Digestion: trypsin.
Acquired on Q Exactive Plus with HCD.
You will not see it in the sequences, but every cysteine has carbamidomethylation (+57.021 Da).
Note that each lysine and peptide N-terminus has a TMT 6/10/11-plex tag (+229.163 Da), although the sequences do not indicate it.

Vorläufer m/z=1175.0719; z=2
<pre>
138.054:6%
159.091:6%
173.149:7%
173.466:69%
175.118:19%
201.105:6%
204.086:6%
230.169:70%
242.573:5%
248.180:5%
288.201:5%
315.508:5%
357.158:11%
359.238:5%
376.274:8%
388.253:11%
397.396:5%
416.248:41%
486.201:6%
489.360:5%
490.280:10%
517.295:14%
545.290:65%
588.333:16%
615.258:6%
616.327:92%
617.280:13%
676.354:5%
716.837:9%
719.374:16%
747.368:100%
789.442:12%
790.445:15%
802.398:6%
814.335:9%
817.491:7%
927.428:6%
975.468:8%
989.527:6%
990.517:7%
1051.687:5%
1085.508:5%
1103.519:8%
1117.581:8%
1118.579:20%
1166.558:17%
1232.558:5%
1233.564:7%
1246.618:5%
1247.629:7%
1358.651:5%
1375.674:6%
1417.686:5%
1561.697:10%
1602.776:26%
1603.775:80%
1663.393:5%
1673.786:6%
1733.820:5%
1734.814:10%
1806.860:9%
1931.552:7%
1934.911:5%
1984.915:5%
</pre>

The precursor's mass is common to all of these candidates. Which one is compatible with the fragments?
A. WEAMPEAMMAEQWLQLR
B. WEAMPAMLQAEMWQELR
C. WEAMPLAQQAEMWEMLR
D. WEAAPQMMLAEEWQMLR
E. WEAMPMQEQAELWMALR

WEAMPMQEQAELWMALR, choice E.

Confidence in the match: firm, 99%
Marked peaks:
mz,ion
159.091,imm. W
175.118,y(1)
230.169,whole tag
288.201,y(2)
357.158,PMQ internal
359.238,y(3)
388.253,a(1)
416.248,b(1)
486.201,PMQE internal
490.280,y(4)
517.295,a(2)
545.290,b(2)
588.333,a(3)
616.327,b(3)
676.354,y(5)
719.374,a(4)
747.368,b(4)
789.442,y(6)
975.468,b(6)
989.527,y(8)
1085.508,b(7)-18
1103.519,b(7)
1117.581,y(9)
1166.558,precursor-17^2+
1232.558,b(8)
1233.564,b(8) isotope
1246.618,y(10)
1247.629,y(10) isotope
1602.776,y(13)
1673.786,b(12)
1733.820,y(14)
1734.814,y(14) isotope